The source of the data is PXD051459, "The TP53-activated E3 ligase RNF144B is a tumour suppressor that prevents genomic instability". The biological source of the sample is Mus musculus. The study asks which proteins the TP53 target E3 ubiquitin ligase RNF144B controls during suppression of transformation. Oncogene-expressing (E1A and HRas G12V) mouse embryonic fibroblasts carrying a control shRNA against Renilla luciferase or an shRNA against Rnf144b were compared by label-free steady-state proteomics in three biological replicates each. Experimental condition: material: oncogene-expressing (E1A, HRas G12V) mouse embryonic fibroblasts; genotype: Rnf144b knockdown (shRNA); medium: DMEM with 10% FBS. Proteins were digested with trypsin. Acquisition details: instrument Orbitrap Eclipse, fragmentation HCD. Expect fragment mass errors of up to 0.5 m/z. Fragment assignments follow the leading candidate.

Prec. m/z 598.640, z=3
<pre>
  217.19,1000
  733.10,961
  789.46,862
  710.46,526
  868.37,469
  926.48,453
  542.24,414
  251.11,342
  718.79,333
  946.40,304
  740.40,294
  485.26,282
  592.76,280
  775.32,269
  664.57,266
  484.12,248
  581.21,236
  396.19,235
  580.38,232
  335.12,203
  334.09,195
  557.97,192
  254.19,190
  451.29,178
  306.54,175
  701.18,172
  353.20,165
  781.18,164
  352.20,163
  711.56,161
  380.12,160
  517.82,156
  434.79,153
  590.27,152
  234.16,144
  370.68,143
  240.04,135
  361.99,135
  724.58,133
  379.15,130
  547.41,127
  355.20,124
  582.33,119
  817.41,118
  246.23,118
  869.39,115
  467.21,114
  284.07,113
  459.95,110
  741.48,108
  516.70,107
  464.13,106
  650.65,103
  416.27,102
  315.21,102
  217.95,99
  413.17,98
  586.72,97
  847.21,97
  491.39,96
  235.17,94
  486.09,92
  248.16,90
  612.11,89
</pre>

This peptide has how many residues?
15 residues in total.

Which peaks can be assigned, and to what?
217.19: y2
254.19: b2
355.20: b3
370.68: b6(2+)
434.79: b7(2+)
467.21: y4 or b4-17
547.41: b9(2+)
592.76: precursor-18(3+)
664.57: b11(2+)
733.10: b12(2+)
740.40: b6
741.48: b6 13C
789.46: b13(2+)
868.37: b7
869.39: b7 13C
926.48: y8

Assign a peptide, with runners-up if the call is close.
RPTEQQQPQPHHIPT
Posterior probability: 0.99
Other possibilities: n/a

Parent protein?
LIM and SH3 domain protein 1 (Lasp1, Q61792), residues 154 to 168.

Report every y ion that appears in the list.
y2 and y8.

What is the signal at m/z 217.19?
The peak at m/z 217.19 is y2: the last 2 residues (PT), charge 1+.